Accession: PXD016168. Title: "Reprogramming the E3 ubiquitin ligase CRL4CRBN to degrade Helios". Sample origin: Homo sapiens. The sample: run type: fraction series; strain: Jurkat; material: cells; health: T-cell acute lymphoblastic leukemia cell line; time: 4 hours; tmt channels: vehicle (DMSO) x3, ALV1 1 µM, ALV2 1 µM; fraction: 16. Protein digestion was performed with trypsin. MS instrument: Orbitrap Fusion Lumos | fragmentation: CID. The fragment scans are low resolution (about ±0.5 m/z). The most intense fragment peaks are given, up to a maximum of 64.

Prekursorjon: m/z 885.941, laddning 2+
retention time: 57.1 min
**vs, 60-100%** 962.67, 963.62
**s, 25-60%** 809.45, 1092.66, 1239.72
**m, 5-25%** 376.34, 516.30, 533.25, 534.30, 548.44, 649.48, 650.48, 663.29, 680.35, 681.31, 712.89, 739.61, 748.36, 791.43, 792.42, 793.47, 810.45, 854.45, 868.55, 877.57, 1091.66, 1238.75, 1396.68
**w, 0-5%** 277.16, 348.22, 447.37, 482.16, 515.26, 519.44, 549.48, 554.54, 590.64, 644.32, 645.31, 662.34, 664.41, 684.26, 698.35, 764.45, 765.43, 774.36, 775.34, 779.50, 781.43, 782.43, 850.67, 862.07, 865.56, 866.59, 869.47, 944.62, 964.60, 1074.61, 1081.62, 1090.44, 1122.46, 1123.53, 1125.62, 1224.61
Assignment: FEAGQFEPSETTAK[TMT6plex]
Probability correct: 0.99
Alternative assignments: n/a
Modifications: a TMT 6/10/11-plex tag on K14; Calculated mass: 1769.8675 Da; Intensity explained: 48%; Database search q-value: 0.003; From protein: Cytochrome c oxidase assembly factor 6 homolog (COA6, Q5JTJ3); Observed mass: 1769.867 Da; Residues the ladder does not order: F1-E2, G4-Q5, S9-E10
Fragment assignments: 277.16 -> b2+, 348.22 -> b3+, 376.34 -> y1+, 447.37 -> y2+, 515.26 -> b5-H2O+, 516.30 -> b5-NH3+, 533.25 -> b5+, 548.44 -> y3+, 649.48 -> y4+, 662.34 -> b6-H2O+, 663.29 -> b6-NH3+, 664.41 -> b6-NH3+ M+1, 680.35 -> b6+, 748.36 -> y12++, 781.43 -> a7+, 791.43 -> b7-H2O+, 792.42 -> b7-NH3+, 793.47 -> b7-NH3+ M+1, 809.45 -> b7+, 865.56 -> y6+, 866.59 -> y6+ M+1, 944.62 -> y7-H2O+, 962.67 -> y7+, 1074.61 -> y8-NH3+, 1091.66 -> y8+, 1122.46 -> b10+, 1238.75 -> y9+